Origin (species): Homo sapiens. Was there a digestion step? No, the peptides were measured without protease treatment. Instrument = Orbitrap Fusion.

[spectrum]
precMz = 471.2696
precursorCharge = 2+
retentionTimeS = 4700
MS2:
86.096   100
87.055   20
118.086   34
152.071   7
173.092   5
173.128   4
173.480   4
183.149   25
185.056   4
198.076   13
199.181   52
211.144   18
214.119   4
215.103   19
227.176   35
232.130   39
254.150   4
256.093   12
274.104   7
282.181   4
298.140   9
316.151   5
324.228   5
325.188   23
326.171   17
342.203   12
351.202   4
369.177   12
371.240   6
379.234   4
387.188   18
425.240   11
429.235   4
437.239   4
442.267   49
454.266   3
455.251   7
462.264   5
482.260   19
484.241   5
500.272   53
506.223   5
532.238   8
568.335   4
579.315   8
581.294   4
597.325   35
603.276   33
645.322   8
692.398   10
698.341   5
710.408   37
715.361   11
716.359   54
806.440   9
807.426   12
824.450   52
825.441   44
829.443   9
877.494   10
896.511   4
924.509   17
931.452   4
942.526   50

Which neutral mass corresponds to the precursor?
Applying (m/z − 1.00728) × 2 yields 940.525 Da.

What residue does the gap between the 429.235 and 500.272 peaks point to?
Spacing 71.037 -> alanine (A), residue mass 71.037.

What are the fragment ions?
118.086 → y1 +V
232.130 → y2 +N
442.267 → y4 +PL
715.361 → y7 +DSA
227.176 → b2 +LL
342.203 → b3 +D
429.235 → b4 +S
500.272 → b5 +A
597.325 → b6 +P
710.408 → b7 +L
824.450 → b8 +N
214.119 → y2-H2O
215.103 → y2-NH3
425.240 → y4-NH3
698.341 → y7-NH3
482.260 → b5-H2O
579.315 → b6-H2O
692.398 → b7-H2O
806.440 → b8-H2O
807.426 → b8-NH3
199.181 → a2
462.264 → prec-H2O++
183.149 → internal PL-CO
211.144 → internal PL
256.093 → internal DSA-H2O
274.104 → internal DSA
282.181 → internal APL
298.140 → internal LDS-H2O
316.151 → internal LDS
325.188 → internal PLN
387.188 → internal LDSA
86.096 → immonium L/I
87.055 → immonium N

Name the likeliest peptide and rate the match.
LLDSAPLNV (confident)

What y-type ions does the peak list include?
y1, y2, y4 and y7.

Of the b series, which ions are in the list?
b2, b3, b4, b5, b6, b7 and b8.

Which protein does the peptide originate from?
WD repeat-containing protein 36 (WDR36, Q8NI36), residues 605 to 613.